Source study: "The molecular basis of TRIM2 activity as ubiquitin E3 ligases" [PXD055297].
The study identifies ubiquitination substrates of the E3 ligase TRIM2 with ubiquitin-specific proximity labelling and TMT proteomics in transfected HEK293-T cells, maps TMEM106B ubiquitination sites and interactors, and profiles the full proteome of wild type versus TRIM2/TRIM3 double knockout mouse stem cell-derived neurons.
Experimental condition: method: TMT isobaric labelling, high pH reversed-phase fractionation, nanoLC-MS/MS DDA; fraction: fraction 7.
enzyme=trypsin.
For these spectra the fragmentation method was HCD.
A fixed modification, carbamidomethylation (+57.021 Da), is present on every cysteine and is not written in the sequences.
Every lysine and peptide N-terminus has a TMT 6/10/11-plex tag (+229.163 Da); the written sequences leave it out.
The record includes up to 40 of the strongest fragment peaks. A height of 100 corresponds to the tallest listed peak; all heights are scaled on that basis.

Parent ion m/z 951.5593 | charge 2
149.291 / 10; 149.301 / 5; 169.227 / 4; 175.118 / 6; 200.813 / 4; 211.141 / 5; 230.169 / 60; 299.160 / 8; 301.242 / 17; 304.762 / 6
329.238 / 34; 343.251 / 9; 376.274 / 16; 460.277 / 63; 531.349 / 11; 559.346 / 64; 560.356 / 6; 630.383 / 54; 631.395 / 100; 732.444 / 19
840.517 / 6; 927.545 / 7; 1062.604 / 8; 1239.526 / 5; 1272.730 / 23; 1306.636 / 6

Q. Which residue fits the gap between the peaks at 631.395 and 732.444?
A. Peak-to-peak difference 101.049; matches threonine (T), residue mass 101.048.

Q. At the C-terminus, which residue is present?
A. Lysine (K)

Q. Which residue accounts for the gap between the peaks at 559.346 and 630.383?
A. Between the peaks lies a gap of 71.037, matching alanine (A), for which the residue mass is 71.037.

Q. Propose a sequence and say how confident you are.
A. VMVAPLSGSVTPGTK
Certainty: 99%

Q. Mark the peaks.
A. 230.17: whole tag; 301.24: a_1; 329.24: b_1; 376.27: y_1; 460.28: b_2; 531.35: a_3; 559.35: b_3; 630.38: b_4; 631.40: y_4; 732.44: y_5; 840.52: b_6; 927.55: b_7; 1062.60: y_9; 1272.73: y_11

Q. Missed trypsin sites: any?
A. Zero missed sites.

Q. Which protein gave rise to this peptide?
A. Bromodomain PHD finger transcription factor (Bptf, A2A654, Mus musculus), residues 2076 to 2090.